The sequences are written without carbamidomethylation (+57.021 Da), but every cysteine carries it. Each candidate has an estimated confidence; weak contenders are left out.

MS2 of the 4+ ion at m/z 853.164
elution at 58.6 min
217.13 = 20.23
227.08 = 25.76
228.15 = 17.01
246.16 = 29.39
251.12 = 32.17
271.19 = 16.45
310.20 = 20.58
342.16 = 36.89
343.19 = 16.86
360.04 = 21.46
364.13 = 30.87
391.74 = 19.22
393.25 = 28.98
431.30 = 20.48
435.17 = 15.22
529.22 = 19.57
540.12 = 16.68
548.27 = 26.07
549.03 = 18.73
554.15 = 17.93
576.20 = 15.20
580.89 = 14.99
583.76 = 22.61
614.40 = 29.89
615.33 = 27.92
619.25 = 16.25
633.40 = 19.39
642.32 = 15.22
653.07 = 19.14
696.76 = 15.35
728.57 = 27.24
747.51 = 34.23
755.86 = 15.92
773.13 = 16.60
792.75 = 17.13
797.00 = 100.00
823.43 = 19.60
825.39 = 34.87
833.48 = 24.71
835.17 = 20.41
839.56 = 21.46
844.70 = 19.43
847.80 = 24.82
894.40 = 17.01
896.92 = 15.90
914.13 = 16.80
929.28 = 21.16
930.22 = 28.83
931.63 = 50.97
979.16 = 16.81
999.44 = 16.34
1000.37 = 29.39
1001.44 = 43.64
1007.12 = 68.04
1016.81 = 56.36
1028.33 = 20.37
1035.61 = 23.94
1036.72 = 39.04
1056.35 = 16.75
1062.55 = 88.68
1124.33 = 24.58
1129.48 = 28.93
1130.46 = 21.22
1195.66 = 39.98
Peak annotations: [(246.16, "y2 +VK"), (393.25, "y3 +F"), (1028.33, "y8"), (823.43, "y13^2"), (896.92, "y14^2 +F"), (227.08, "b2 +LI"), (364.13, "b3 +H"), (633.40, "b5 +LR"), (548.27, "b9^2"), (1007.12, "b16-18^2")]
What it could be:
  LIHLRPDYSMIDYFHELTHDEEFDFVK (high, 99%)
Modified residues: none | Molecular formula: C158H225N37O46S | Calculated mass: 3408.6125 Da | Matched intensity: 17% | Cleavages seen: 9 of 26 | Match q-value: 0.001 | Neutral mass: 3408.627 Da | Residues whose order the peaks leave open: L4-R5, P6-S9, M10-Y13, H15-H19, D20-D24, V26-K27

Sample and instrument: The sample was obtained from Bacillus subtilis subsp. subtilis NCIB 3610 = ATCC 6051 = DSM 10. Sample details: strain: NCIB 3610; material: pellicle biofilm cells; time: 32 h. Proteins were digested with trypsin. Which fragmentation method? HCD. Low-resolution MS/MS; allow 0.5 m/z on fragment masses.